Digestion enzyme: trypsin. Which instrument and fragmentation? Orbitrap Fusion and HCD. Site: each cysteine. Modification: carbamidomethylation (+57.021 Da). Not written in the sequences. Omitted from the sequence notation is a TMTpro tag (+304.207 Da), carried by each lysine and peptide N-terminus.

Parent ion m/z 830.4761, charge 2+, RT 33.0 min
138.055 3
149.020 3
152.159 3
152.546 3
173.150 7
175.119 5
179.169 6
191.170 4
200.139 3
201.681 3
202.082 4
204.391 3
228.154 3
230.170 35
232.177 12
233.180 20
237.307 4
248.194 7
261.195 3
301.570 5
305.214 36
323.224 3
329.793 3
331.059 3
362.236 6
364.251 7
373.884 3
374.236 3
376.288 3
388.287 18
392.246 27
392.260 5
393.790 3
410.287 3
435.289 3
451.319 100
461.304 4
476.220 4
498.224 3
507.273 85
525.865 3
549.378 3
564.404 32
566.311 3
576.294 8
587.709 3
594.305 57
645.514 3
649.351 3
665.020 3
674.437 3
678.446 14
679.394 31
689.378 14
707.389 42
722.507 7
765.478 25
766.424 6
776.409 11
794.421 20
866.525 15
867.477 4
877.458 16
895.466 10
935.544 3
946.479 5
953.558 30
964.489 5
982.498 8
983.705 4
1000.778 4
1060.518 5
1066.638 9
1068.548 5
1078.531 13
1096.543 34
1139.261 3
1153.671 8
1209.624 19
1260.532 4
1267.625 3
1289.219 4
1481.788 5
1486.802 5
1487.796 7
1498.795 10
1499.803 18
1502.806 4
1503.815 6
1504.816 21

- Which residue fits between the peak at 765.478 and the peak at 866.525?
  With a residue mass of 101.048, threonine (T) matches the gap of 101.047.

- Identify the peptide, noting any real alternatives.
  SDSISTSNIK 0.99

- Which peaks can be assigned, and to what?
  * 451.319 = y1
* 564.404 = y2
* 678.446 = y3
* 765.478 = y4
* 866.525 = y5
* 953.558 = y6
* 1066.638 = y7
* 1153.671 = y8
* 392.246 = b1
* 507.273 = b2
* 594.305 = b3
* 707.389 = b4
* 794.421 = b5
* 895.466 = b6
* 982.498 = b7
* 1096.543 = b8
* 1209.624 = b9
* 935.544 = y6-H2O
* 576.294 = b3-H2O
* 689.378 = b4-H2O
* 776.409 = b5-H2O
* 877.458 = b6-H2O
* 964.489 = b7-H2O
* 1078.531 = b8-H2O
* 364.251 = a1
* 566.311 = a3
* 679.394 = a4
* 766.424 = a5
* 867.477 = a6
* 1068.548 = a8
* 202.082 = int(SN)
* 305.214 = tag ion

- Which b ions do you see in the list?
  b1, b2, b3, b4, b5, b6, b7, b8 and b9.